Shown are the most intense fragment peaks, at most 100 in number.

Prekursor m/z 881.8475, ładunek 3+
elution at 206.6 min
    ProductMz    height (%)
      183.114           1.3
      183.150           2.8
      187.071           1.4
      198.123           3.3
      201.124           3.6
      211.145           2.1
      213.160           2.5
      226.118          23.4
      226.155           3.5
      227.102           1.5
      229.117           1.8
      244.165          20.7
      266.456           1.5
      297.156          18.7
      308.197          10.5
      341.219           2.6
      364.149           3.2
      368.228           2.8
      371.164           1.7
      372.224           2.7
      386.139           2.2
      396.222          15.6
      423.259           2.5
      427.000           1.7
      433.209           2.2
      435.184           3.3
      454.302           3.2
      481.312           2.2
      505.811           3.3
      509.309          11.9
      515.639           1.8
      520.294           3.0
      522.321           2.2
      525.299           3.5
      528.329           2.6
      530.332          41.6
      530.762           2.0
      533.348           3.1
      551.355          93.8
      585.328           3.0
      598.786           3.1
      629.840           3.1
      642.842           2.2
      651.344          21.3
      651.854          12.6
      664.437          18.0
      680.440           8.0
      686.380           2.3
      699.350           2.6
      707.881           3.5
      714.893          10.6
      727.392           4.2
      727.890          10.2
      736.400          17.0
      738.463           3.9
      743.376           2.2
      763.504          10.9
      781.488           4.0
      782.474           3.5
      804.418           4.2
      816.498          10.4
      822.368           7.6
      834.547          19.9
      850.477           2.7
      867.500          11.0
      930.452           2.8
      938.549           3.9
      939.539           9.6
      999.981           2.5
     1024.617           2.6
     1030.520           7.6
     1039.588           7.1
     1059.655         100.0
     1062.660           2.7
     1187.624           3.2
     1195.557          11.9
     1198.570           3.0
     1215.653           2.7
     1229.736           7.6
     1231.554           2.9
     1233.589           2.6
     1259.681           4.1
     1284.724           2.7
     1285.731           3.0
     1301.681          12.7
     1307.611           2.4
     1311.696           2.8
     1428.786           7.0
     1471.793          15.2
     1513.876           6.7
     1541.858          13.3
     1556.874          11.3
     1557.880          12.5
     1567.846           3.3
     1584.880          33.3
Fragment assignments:
244.165,y2
454.302,y4
551.355,y5
664.437,y6
763.504,y7
834.547,y8
1059.655,y10
530.332,y10(2+)
372.224,b3
528.329,b4
738.463,b6
867.500,b7
938.549,b8
1039.588,b9
520.294,b9(2+)
1301.681,b11
651.344,b11(2+)
707.881,b12(2+)
1471.793,b13
736.400,b13(2+)
1584.880,b14
226.155,y2-H2O
226.118,b2-H2O
850.477,b7-NH3
585.328,b10-NH3(2+)
642.842,b11-NH3(2+)
727.392,b13-H2O(2+)
727.890,b13-NH3(2+)
1567.846,b14-NH3
1556.874,a14
183.150,int PL-CO
201.124,int DL-CO
211.145,int PL
213.160,int VL
229.117,int DL
297.156,int PQA
308.197,int LPP
364.149,int TFD
396.222,int GIPQ
433.209,int FDLG
435.184,int ATFD
509.309,int PQAVL
1557.880,a14+i
Sequence: [+43.0058]-SLKRPLEATFDLGIPQAVLPPLPK
Confidence: very strong, 99%
Modifications: carbamylation on the N-terminus
Precursor mass error: +1.8 ppm
Bonds covered: 16 of 23
Protein: Muscleblind-like protein 1 (MBNL1, Q9NR56)
Protein positions: 276-299
Observed mass: 2642.521 Da

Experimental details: The sample under study is from Homo sapiens. Experimental condition: strain: LoVo. The digestion used trypsin. Which fragmentation method? HCD.